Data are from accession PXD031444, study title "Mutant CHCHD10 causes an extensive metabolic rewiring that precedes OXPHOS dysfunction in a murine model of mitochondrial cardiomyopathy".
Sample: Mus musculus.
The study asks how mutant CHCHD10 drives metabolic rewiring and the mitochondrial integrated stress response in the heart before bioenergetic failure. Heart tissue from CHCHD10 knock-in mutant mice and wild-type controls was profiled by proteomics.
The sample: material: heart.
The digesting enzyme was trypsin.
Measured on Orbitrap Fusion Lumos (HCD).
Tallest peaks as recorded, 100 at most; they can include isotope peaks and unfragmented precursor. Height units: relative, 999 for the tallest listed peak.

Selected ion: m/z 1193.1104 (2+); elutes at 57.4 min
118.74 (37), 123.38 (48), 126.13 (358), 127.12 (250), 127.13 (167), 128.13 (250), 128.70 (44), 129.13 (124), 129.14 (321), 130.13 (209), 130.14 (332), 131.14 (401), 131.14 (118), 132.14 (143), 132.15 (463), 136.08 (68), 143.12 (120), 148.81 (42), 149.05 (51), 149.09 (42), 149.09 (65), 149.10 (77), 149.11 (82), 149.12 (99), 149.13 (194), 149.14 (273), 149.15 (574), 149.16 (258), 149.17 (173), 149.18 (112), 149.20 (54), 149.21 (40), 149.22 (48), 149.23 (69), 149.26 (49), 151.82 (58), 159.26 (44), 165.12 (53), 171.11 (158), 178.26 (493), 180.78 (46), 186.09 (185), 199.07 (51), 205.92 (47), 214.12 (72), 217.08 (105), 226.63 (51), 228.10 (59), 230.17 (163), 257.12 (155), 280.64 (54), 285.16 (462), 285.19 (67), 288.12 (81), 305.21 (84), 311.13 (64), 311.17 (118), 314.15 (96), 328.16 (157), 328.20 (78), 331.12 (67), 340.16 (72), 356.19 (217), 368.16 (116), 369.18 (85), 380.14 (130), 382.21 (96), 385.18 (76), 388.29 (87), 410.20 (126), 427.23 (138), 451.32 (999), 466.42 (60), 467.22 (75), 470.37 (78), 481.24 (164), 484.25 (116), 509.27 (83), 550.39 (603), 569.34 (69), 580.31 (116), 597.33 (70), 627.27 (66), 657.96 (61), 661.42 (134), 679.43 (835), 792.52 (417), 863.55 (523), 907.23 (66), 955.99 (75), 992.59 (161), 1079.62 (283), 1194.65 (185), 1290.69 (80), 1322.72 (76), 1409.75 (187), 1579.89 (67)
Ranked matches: {"AVNAAGLSEYSQDSEAIEVK(+304.21)": "99%"}
PTMs: a TMTpro tag on K20; Share of listed intensity explained: 65%; Species: Mus musculus; Order not fixed by the main ion series: A1-V2, S8-Y10, Q12-D13
Ions assigned:
y1 451.32
y2 550.39
y3 679.43
y4 792.52
y5 863.55
y6 992.59
y7 1079.62
y9 1322.72
y10 1409.75
b2 171.11
b3 285.16
b4 356.19
b5 427.23
b6 484.25
b7 597.33
y3-H2O 661.42
b5-NH3 410.20
b6-NH3 467.22
b7-NH3 580.31
a2 143.12
a4 328.20
a7 569.34
int(NA) 186.09
int(SE-H2O) 199.07
int(VN) 214.12
int(SE) 217.08
int(NAA) 257.12
int(SEA) 288.12
int(NAAG) 314.15
int(SQD) 331.12
int(SEY) 380.14
immonium Y 136.08
intact tag 305.21
reporter ion 126.13
reporter ion 127.12
reporter ion 127.13
reporter ion 128.13
reporter ion 129.13
reporter ion 129.14
reporter ion 130.13
reporter ion 130.14
reporter ion 131.14
reporter ion 131.14
reporter ion 132.14
reporter ion 132.15